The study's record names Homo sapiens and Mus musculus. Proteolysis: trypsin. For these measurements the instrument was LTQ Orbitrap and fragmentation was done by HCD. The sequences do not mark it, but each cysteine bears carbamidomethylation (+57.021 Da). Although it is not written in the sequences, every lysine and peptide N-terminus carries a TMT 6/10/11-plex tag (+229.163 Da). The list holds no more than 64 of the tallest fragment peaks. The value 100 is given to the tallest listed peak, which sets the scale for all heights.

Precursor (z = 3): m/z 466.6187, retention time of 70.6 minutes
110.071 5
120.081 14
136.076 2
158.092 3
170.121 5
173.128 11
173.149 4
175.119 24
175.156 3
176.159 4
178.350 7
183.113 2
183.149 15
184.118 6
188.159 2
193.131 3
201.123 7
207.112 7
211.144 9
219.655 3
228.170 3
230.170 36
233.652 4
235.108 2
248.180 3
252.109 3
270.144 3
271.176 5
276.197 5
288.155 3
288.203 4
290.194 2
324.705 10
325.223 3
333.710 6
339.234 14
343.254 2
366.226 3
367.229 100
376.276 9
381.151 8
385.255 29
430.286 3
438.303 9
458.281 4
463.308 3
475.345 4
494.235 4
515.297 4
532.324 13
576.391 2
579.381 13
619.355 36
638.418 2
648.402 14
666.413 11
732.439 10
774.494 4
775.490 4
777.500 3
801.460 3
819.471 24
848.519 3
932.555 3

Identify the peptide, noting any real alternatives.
{"HVLSLSFPIR": "high, 99%"}

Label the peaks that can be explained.
110.071 imm(H), 120.081 imm(F), 158.092 y(1)-NH3, 173.128 LS-CO internal, 175.119 y(1), 183.113 LS-H2O internal, 183.149 PI-CO internal, 184.118 b(1)²⁺, 193.131 y(3)²⁺, 201.123 LS internal, 207.112 SF-CO internal, 211.144 PI internal, 230.170 tag ion, 233.652 b(2)²⁺, 235.108 SF internal, 270.144 SLS-H2O internal, 271.176 y(2)-NH3, 288.155 SLS internal, 288.203 y(2), 290.194 b(3)²⁺, 324.705 b(4)-H2O²⁺, 333.710 b(4)²⁺, 339.234 a(1), 367.229 b(1), 385.255 y(3), 438.303 a(2), 515.297 y(4)-NH3, 532.324 y(4), 579.381 b(3), 619.355 y(5), 638.418 a(4), 648.402 b(4)-H2O, 666.413 b(4), 732.439 y(6), 801.460 y(7)-H2O, 819.471 y(7), 848.519 b(6)-H2O, 932.555 y(8)